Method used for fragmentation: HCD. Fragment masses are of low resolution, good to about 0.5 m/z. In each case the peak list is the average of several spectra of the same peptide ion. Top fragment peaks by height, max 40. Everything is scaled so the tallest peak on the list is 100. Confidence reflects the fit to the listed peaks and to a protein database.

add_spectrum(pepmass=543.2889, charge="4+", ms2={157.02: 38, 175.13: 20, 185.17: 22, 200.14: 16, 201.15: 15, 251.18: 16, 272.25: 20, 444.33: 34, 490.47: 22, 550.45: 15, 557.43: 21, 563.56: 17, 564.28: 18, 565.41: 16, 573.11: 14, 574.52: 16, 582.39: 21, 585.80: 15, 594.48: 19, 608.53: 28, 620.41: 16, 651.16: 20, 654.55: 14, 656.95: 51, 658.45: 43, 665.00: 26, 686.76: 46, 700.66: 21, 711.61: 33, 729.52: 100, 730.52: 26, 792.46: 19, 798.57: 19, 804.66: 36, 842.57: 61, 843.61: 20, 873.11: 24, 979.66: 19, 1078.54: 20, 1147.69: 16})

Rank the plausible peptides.
LAQLHWNC(+57.02)PAHLATLATPR
Posterior probability: 99%

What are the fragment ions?
y1+: 175.13
y2+: 272.25
y4+: 444.33
y5+: 557.43
y6+: 658.45
y7+: 729.52
y8+: 842.57
y9+: 979.66
y9++: 490.47
y11+: 1147.69
y11++: 574.52
y12++: 654.55
y13++: 711.61
y14++: 804.66
y15++: 873.11
y15+++: 582.39
y16+++: 620.41
y18+++: 686.76
b2+: 185.17
b11++: 665.00
b14-H2O++: 798.57
y7+ 13C: 730.52
y8+ 13C: 843.61

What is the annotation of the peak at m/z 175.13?
The ion y1+ accounts for m/z 175.13: the last residue (R), charge 1+.

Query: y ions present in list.
y1, y2, y4, y5, y6, y7, y8, y9, y11, y12, y13, y14, y15, y16 and y18.